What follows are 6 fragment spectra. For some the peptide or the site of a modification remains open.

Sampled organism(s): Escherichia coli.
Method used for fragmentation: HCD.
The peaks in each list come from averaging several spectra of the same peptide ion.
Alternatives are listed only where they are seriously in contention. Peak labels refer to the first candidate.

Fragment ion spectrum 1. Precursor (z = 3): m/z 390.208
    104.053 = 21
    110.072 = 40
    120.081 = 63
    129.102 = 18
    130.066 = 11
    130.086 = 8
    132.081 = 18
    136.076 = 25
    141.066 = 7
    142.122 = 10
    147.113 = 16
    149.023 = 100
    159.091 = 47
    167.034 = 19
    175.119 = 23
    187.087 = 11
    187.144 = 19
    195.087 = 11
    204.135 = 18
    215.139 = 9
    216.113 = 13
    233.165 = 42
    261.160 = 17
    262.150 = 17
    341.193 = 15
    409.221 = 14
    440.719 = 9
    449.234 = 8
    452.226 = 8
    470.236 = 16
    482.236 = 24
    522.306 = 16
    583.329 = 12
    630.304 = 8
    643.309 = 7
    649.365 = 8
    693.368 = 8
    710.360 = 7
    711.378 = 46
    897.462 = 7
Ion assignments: 147.113 y1; 341.193 y3; 470.236 y4; 711.378 y7; 897.462 y8; 449.234 y8(2+); 215.139 b2; 129.102 y1-H2O; 130.086 y1-NH3; 452.226 y4-H2O; 693.368 y7-H2O; 440.719 y8-NH3(2+); 187.144 a2; 110.072 Imm-H; 159.091 Imm-W
Suggested sequence: ITGWGALEGHK - 99%
Theoretical neutral mass: 1167.6037 Da
Protein match: Uncharacterized HTH-type transcriptional regulator YihL (yihL, P0ACM9)
Residues: 128-138
Protein's organism: Escherichia coli

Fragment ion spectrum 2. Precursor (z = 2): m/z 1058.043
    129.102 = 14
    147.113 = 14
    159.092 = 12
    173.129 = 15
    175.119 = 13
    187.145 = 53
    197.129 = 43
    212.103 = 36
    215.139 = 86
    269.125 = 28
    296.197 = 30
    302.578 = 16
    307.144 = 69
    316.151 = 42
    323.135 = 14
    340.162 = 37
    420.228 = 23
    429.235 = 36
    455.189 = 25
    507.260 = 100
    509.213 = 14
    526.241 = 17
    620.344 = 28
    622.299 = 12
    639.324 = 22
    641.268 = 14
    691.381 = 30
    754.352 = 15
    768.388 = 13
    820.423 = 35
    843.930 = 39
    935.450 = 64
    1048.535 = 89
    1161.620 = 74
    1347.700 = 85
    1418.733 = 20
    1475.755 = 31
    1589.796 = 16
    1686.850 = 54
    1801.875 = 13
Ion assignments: 147.113 y1; 307.144 y2; 420.228 y3; 507.260 y4; 620.344 y5; 691.381 y6; 820.423 y7; 935.450 y8; 1048.535 y9; 1161.620 y10; 1347.700 y11; 1418.733 y12; 1475.755 y13; 1589.796 y14; 1686.850 y15; 843.930 y15(2+); 1801.875 y16; 215.139 b2; 429.235 b4; 768.388 b8; 129.102 y1-H2O; 197.129 b2-H2O; 296.197 b3-H2O; 187.145 a2; 212.103 internal-PN; 269.125 internal-PNG; 316.151 internal-TVD; 340.162 internal-PNGA; 526.241 internal-PNGAW; 639.324 internal-PNGAWL; 159.092 Imm-W
Suggested sequence: ITVDPNGAWLLDEAISLC[Carbamidomethyl]K - 99%
Theoretical neutral mass: 2114.0718 Da
Protein match: Glucarate dehydratase-related protein (gudX, Q46915)
Residues: 231-249
Protein's organism: Escherichia coli

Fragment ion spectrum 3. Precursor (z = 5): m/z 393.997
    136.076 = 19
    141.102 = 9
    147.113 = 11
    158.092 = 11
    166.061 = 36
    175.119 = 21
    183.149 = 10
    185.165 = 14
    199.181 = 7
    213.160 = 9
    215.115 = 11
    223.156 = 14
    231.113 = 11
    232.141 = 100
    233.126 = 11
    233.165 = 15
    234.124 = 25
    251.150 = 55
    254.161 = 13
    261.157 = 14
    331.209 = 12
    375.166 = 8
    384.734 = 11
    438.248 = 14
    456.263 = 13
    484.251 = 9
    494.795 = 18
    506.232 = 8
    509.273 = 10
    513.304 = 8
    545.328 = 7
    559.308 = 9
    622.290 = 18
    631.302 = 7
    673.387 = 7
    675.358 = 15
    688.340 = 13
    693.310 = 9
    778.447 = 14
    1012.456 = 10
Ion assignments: 175.119 y1; 232.141 y2; 331.209 y3; 251.150 b2; 631.302 b11(2+); 158.092 y1-NH3; 215.115 y2-NH3; 622.290 b11-H2O(2+); 223.156 a2; 375.166 internal-PYN; 136.076 Imm-Y
Suggested sequence: IHPDKDVDGFHPYNVGR - 90%
Theoretical neutral mass: 1964.9493 Da
Protein match: Bifunctional protein FolD (folD, P24186)
Residues: 114-130
Protein's organism: Escherichia coli

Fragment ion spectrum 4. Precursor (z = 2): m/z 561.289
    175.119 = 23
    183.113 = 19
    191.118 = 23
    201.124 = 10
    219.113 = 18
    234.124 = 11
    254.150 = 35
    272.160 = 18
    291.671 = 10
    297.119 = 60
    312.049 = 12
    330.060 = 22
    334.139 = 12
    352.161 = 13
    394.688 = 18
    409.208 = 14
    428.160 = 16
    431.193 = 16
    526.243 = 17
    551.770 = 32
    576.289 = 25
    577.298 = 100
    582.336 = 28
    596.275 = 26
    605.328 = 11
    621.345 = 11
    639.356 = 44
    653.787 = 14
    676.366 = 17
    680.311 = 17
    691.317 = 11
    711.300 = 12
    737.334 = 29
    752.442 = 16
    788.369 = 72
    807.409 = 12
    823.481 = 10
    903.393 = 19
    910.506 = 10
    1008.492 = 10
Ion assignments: 175.119 y1; 526.243 y4; 680.311 y6; 737.334 y7; 1008.492 y10; 201.124 b2; 272.160 b3; 582.336 y6-H3PO4; 291.671 y6-H3PO4(2+); 639.356 y7-H3PO4; 752.442 y8-H3PO4; 823.481 y9-H3PO4; 910.506 y10-H3PO4; 183.113 b2-H2O; 254.150 b3-H2O
Suggested sequence: ISALGPGGLT[Phospho]R - 99%
Theoretical neutral mass: 1120.5642 Da
Protein match: DNA-directed RNA polymerase subunit beta (rpoB, P0A8V2)
Residues: 530-540
Protein's organism: Escherichia coli

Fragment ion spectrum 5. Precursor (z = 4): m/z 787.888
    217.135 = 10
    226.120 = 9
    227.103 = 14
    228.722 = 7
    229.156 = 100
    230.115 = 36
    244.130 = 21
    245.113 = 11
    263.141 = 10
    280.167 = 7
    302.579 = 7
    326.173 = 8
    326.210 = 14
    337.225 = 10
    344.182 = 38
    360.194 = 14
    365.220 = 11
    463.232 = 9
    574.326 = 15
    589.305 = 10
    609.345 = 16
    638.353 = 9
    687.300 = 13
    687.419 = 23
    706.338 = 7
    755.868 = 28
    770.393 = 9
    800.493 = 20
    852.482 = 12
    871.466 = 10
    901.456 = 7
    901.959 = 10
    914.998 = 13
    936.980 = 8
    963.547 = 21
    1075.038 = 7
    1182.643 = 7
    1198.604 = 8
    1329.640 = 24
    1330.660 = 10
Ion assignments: 574.326 y5; 687.419 y6; 800.493 y7; 963.547 y8; 901.959 y16(2+); 280.167 b3-H2O; 1329.640 b13-NH3; 1330.660 b13-NH3+i
Suggested sequence: ISPIGTFQNTDN[Deamidated]GPNEEADALYLIEQLGK - 45%; else ISPIGTFQN[Deamidated]TDNGPNEEADALYLIEQLGK - 10%
Same sequence; the site is what is uncertain.

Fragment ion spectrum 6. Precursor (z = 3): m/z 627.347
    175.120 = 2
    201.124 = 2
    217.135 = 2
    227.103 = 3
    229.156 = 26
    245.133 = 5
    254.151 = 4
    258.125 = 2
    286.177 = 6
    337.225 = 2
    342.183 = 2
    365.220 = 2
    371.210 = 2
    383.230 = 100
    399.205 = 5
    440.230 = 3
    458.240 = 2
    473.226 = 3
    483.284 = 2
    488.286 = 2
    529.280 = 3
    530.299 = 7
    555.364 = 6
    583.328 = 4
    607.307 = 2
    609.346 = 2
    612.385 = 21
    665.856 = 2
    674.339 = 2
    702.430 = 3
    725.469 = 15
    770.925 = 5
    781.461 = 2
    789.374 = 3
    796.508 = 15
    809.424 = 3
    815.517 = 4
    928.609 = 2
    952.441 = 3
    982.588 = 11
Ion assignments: 175.120 y1; 488.286 y4; 674.339 y6; 789.374 y7; 952.441 y8; 217.135 b3(2+); 702.430 b6; 815.517 b7; 928.609 b8
Suggested sequence: IRYLGVLLYDADAIER - 90%
Theoretical neutral mass: 1879.0203 Da
Protein match: Respiratory nitrate reductase 1 beta chain (narH, P11349)
Residues: 267-282
Protein's organism: Escherichia coli